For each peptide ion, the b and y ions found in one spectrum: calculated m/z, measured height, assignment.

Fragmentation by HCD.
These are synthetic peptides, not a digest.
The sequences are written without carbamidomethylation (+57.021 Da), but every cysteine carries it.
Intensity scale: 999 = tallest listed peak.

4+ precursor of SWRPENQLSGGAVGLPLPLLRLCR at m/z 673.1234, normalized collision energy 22
mz: 274.1186 | int: 24 | ion: b2
mz: 379.9023 | int: 14 | ion: y9(3+)
mz: 385.6826 | int: 8 | ion: b6(2+)
mz: 417.5970 | int: 4 | ion: y10(3+)
mz: 430.2197 | int: 54 | ion: b3
mz: 449.7119 | int: 245 | ion: b7(2+)
mz: 464.2815 | int: 4 | ion: y7(2+)
mz: 469.6270 | int: 25 | ion: y12(3+)
mz: 506.2540 | int: 350 | ion: b8(2+)
mz: 512.3132 | int: 4 | ion: y14(3+)
mz: 520.8235 | int: 3 | ion: y8(2+)
mz: 531.3204 | int: 8 | ion: y15(3+)
mz: 549.7700 | int: 250 | ion: b9(2+)
mz: 560.3310 | int: 45 | ion: y16(3+)
mz: 569.3499 | int: 365 | ion: y9(2+)
mz: 578.2807 | int: 59 | ion: b10(2+)
mz: 598.0257 | int: 31 | ion: y17(3+)
mz: 606.7914 | int: 107 | ion: b11(2+)
mz: 625.8919 | int: 111 | ion: y10(2+)
mz: 640.7119 | int: 8 | ion: y18(3+)
mz: 642.3100 | int: 290 | ion: b12(2+)
mz: 654.4026 | int: 999 | ion: y11(2+)
mz: 656.3151 | int: 16 | ion: b5
mz: 691.8442 | int: 176 | ion: b13(2+)
mz: 703.9368 | int: 363 | ion: y12(2+)
mz: 720.3549 | int: 53 | ion: b14(2+)
mz: 739.4554 | int: 83 | ion: y13(2+)
mz: 754.0913 | int: 29 | ion: y21(3+)
mz: 767.9661 | int: 143 | ion: y14(2+)
mz: 770.3580 | int: 19 | ion: b6
mz: 776.8970 | int: 44 | ion: b15(2+)
mz: 796.4769 | int: 351 | ion: y15(2+)
mz: 806.1251 | int: 16 | ion: y22(3+)
mz: 825.4233 | int: 5 | ion: b16(2+)
mz: 839.9929 | int: 523 | ion: y16(2+)
mz: 896.5349 | int: 40 | ion: y17(2+)
mz: 898.4166 | int: 100 | ion: b7
mz: 1011.5007 | int: 57 | ion: b8
mz: 1098.5327 | int: 17 | ion: b9
mz: 1155.5542 | int: 8 | ion: b10
mz: 1212.5756 | int: 6 | ion: b11
mz: 1283.6127 | int: 21 | ion: b12

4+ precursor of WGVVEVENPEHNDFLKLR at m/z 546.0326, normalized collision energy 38
mz: 175.1190 | int: 334 | ion: y1
mz: 226.1550 | int: 54 | ion: y5(3+)
mz: 244.1080 | int: 470 | ion: b2
mz: 265.1947 | int: 34 | ion: y4(2+)
mz: 288.2030 | int: 217 | ion: y2
mz: 338.7289 | int: 81 | ion: y5(2+)
mz: 343.1765 | int: 225 | ion: b3
mz: 348.1979 | int: 42 | ion: y8(3+)
mz: 416.2980 | int: 323 | ion: y3
mz: 423.5630 | int: 162 | ion: y10(3+)
mz: 442.2449 | int: 26 | ion: b4
mz: 453.2638 | int: 89 | ion: y7(2+)
mz: 461.5774 | int: 29 | ion: y11(3+)
mz: 521.7933 | int: 854 | ion: y8(2+)
mz: 529.3820 | int: 190 | ion: y4
mz: 571.2875 | int: 88 | ion: b5
mz: 586.3146 | int: 186 | ion: y9(2+)
mz: 634.8409 | int: 999 | ion: y10(2+)
mz: 670.3559 | int: 46 | ion: b6
mz: 676.4504 | int: 302 | ion: y5
mz: 691.8624 | int: 364 | ion: y11(2+)
mz: 756.3837 | int: 227 | ion: y12(2+)
mz: 791.4774 | int: 161 | ion: y6
mz: 805.9179 | int: 226 | ion: y13(2+)
mz: 870.4392 | int: 174 | ion: y14(2+)
mz: 905.5203 | int: 422 | ion: y7
mz: 919.9734 | int: 59 | ion: y15(2+)
mz: 1042.5792 | int: 291 | ion: y8
mz: 1171.6218 | int: 80 | ion: y9
mz: 1268.6746 | int: 149 | ion: y10
mz: 1382.7175 | int: 21 | ion: y11

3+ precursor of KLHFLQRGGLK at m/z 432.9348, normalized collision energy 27
mz: 147.1128 | int: 173 | ion: y1
mz: 242.1863 | int: 53 | ion: b2
mz: 317.2183 | int: 11 | ion: y3
mz: 329.7034 | int: 22 | ion: y6(2+)
mz: 374.2398 | int: 27 | ion: y4
mz: 379.2452 | int: 42 | ion: b3
mz: 386.2454 | int: 43 | ion: y7(2+)
mz: 459.7796 | int: 227 | ion: y8(2+)
mz: 462.2823 | int: 26 | ion: b7(2+)
mz: 519.3038 | int: 118 | ion: b9(2+)
mz: 526.3137 | int: 27 | ion: b4
mz: 528.3091 | int: 999 | ion: y9(2+)
mz: 575.8458 | int: 366 | ion: b10(2+)
mz: 584.8511 | int: 626 | ion: y10(2+)
mz: 658.3995 | int: 51 | ion: y6
mz: 771.4835 | int: 133 | ion: y7
mz: 918.5519 | int: 176 | ion: y8

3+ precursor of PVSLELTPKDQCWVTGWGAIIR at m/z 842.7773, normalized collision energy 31
mz: 175.1190 | int: 152 | ion: y1
mz: 197.1284 | int: 402 | ion: b2
mz: 284.1605 | int: 364 | ion: b3
mz: 288.2030 | int: 54 | ion: y2
mz: 358.2161 | int: 37 | ion: y6(2+)
mz: 397.2445 | int: 72 | ion: b4
mz: 401.2871 | int: 37 | ion: y3
mz: 437.2507 | int: 28 | ion: y8(2+)
mz: 472.3242 | int: 37 | ion: y4
mz: 526.2871 | int: 298 | ion: b5
mz: 529.3456 | int: 244 | ion: y5
mz: 639.3712 | int: 185 | ion: b6
mz: 684.8450 | int: 48 | ion: b12(2+)
mz: 715.4250 | int: 167 | ion: y6
mz: 740.4189 | int: 174 | ion: b7
mz: 772.4464 | int: 446 | ion: y7
mz: 777.8847 | int: 36 | ion: b13(2+)
mz: 827.4189 | int: 34 | ion: b14(2+)
mz: 845.4301 | int: 75 | ion: y14(2+)
mz: 873.4941 | int: 999 | ion: y8
mz: 893.9565 | int: 599 | ion: y15(2+)
mz: 944.4803 | int: 224 | ion: y16(2+)
mz: 972.5625 | int: 319 | ion: y9
mz: 1001.0224 | int: 109 | ion: y17(2+)
mz: 1065.5437 | int: 221 | ion: y18(2+)
mz: 1122.0857 | int: 102 | ion: y19(2+)
mz: 1158.6418 | int: 157 | ion: y10
mz: 1165.6017 | int: 439 | ion: y20(2+)
mz: 1215.1360 | int: 77 | ion: y21(2+)
mz: 1318.6725 | int: 72 | ion: y11
mz: 1368.6827 | int: 55 | ion: b12
mz: 1561.7581 | int: 76 | ion: y13
mz: 1786.9058 | int: 81 | ion: y15

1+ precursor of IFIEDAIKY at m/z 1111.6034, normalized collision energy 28
mz: 261.1598 | int: 221 | ion: b2
mz: 310.1761 | int: 216 | ion: y2
mz: 374.2438 | int: 95 | ion: b3
mz: 423.2602 | int: 83 | ion: y3
mz: 494.2973 | int: 134 | ion: y4
mz: 503.2864 | int: 75 | ion: b4
mz: 609.3243 | int: 126 | ion: y5
mz: 618.3134 | int: 172 | ion: b5
mz: 689.3505 | int: 999 | ion: b6
mz: 738.3668 | int: 100 | ion: y6
mz: 802.4345 | int: 294 | ion: b7
mz: 851.4509 | int: 69 | ion: y7
mz: 930.5295 | int: 58 | ion: b8
mz: 998.5193 | int: 36 | ion: y8

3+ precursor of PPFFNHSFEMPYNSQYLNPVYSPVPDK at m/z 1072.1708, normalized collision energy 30
mz: 147.1128 | int: 78 | ion: y1
mz: 262.1397 | int: 99 | ion: y2
mz: 342.1812 | int: 54 | ion: b3
mz: 359.1925 | int: 999 | ion: y3
mz: 414.1954 | int: 75 | ion: b7(2+)
mz: 458.2609 | int: 34 | ion: y4
mz: 487.7296 | int: 43 | ion: b8(2+)
mz: 489.2496 | int: 36 | ion: b4
mz: 501.2687 | int: 48 | ion: y9(2+)
mz: 552.2509 | int: 379 | ion: b9(2+)
mz: 555.3137 | int: 374 | ion: y5
mz: 603.2925 | int: 55 | ion: b5
mz: 617.7711 | int: 240 | ion: b10(2+)
mz: 642.3457 | int: 360 | ion: y6
mz: 666.2975 | int: 124 | ion: b11(2+)
mz: 740.3515 | int: 140 | ion: b6
mz: 747.8292 | int: 65 | ion: b12(2+)
mz: 804.8506 | int: 106 | ion: b13(2+)
mz: 805.4091 | int: 241 | ion: y7
mz: 827.3835 | int: 87 | ion: b7
mz: 848.3666 | int: 186 | ion: b14(2+)
mz: 912.3959 | int: 115 | ion: b15(2+)
mz: 974.4519 | int: 81 | ion: b8
mz: 993.9276 | int: 93 | ion: b16(2+)
mz: 1001.5302 | int: 750 | ion: y9
mz: 1050.4696 | int: 20 | ion: b17(2+)
mz: 1103.4945 | int: 306 | ion: b9
mz: 1107.4911 | int: 34 | ion: b18(2+)
mz: 1115.5731 | int: 317 | ion: y10
mz: 1228.6572 | int: 228 | ion: y11
mz: 1234.5350 | int: 636 | ion: b10
mz: 1391.7206 | int: 141 | ion: y12
mz: 1494.6511 | int: 58 | ion: b12
mz: 1606.8112 | int: 19 | ion: y14
mz: 1608.6940 | int: 36 | ion: b13

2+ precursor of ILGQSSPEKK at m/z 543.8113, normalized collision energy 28
mz: 147.1128 | int: 55 | ion: y1
mz: 227.1754 | int: 402 | ion: b2
mz: 275.2078 | int: 143 | ion: y2
mz: 284.1969 | int: 50 | ion: b3
mz: 402.2165 | int: 18 | ion: y7(2+)
mz: 404.2504 | int: 5 | ion: y3
mz: 412.2554 | int: 44 | ion: b4
mz: 430.7273 | int: 446 | ion: y8(2+)
mz: 487.2693 | int: 471 | ion: y9(2+)
mz: 499.2875 | int: 15 | ion: b5
mz: 501.3031 | int: 74 | ion: y4
mz: 588.3351 | int: 74 | ion: y5
mz: 675.3672 | int: 223 | ion: y6
mz: 803.4258 | int: 54 | ion: y7
mz: 812.4149 | int: 62 | ion: b8
mz: 860.4472 | int: 999 | ion: y8
mz: 940.5098 | int: 22 | ion: b9
mz: 973.5313 | int: 115 | ion: y9

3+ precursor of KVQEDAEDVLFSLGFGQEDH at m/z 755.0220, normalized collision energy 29
mz: 156.0768 | int: 897 | ion: y1
mz: 271.1037 | int: 99 | ion: y2
mz: 356.2292 | int: 36 | ion: b3
mz: 400.1463 | int: 69 | ion: y3
mz: 451.7038 | int: 45 | ion: y8(2+)
mz: 458.2064 | int: 53 | ion: b8(2+)
mz: 507.7405 | int: 167 | ion: b9(2+)
mz: 528.2049 | int: 25 | ion: y4
mz: 564.2826 | int: 181 | ion: b10(2+)
mz: 568.7540 | int: 49 | ion: y10(2+)
mz: 585.2263 | int: 303 | ion: y5
mz: 637.8168 | int: 42 | ion: b11(2+)
mz: 671.3359 | int: 69 | ion: b6
mz: 681.3328 | int: 49 | ion: b12(2+)
mz: 732.2947 | int: 224 | ion: y6
mz: 789.3162 | int: 999 | ion: y7
mz: 800.3785 | int: 60 | ion: b7
mz: 902.4003 | int: 193 | ion: y8
mz: 915.4054 | int: 386 | ion: b8
mz: 989.4323 | int: 254 | ion: y9
mz: 1014.4738 | int: 512 | ion: b9
mz: 1127.5579 | int: 338 | ion: b10
mz: 1136.5007 | int: 176 | ion: y10